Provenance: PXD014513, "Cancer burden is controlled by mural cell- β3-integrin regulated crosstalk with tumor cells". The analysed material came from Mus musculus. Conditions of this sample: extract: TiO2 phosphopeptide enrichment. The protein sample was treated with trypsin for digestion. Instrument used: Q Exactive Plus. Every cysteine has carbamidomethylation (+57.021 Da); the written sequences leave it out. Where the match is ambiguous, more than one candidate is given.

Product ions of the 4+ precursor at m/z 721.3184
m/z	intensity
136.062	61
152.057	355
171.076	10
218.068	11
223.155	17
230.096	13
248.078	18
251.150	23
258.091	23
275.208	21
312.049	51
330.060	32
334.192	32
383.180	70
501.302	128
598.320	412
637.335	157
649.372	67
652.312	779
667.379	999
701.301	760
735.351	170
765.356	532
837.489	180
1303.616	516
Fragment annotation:
275.208: y2
501.302: y4
765.356: y6
383.180: y6 2+
251.150: b2
637.335: b5
701.301: b11 2+
667.379: y6-H3PO4
334.192: y6-H3PO4 2+
837.489: y8-H3PO4
1303.616: b11-H3PO4
652.312: b11-H3PO4 2+
223.155: a2
230.096: internal PC-CO
258.091: internal PC
Sequence: HIKEEPLS[Phospho]EEEPCTSTAVPS[Phospho]PEKK
Confidence: 0.90
Other possibilities: none found
Mods: phosphorylation on S8 and phosphorylation on S20; Elemental formula: C116H190N30O49P2S; Calculated mass: 2881.2494 Da; Precursor error: -1.7 ppm; Bond coverage: 6 of 23; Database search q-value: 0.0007; Protein's organism: Mus musculus; Observed mass: 2881.244 Da; Stretches of unproven order: H1-I2, K3-E5, P6-E11, P12-V18, P19-S20, P21-E22